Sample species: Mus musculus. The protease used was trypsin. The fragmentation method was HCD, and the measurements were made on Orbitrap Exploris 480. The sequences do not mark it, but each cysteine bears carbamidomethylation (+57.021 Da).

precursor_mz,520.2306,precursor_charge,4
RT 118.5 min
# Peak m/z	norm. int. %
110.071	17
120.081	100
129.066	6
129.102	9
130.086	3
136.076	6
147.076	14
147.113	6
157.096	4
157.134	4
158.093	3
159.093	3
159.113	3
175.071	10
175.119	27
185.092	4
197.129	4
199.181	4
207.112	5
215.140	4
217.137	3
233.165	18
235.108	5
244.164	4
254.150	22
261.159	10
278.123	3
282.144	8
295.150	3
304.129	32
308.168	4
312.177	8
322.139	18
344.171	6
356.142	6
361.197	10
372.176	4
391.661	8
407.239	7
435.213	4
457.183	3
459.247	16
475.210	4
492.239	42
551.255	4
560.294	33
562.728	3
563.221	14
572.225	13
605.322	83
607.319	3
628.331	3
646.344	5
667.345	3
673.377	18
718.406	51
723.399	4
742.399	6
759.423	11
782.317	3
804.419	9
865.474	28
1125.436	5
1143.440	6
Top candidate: PSQ[Deamidated]MEHAMETMMLTFHR
Certainty: very likely, 90%
Molecular formula: C87H136N24O27S4
Theoretical neutral mass: 2076.8890 Da
Mass error: +2.1 ppm
Intensity explained: 38%
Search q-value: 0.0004
Taxon: Mus musculus
Fragment assignments:
175.119 → y1
312.177 → y2
459.247 → y3
560.294 → y4
673.377 → y5
804.419 → y6
185.092 → b2
356.142 → b6²⁺
782.317 → b7
391.661 → b7²⁺
457.183 → b8²⁺
1143.440 → b10
572.225 → b10²⁺
158.093 → y1-NH3
295.150 → y2-NH3
1125.436 → b10-H2O
563.221 → b10-H2O²⁺
157.096 → a2
110.071 → immonium H
120.081 → immonium F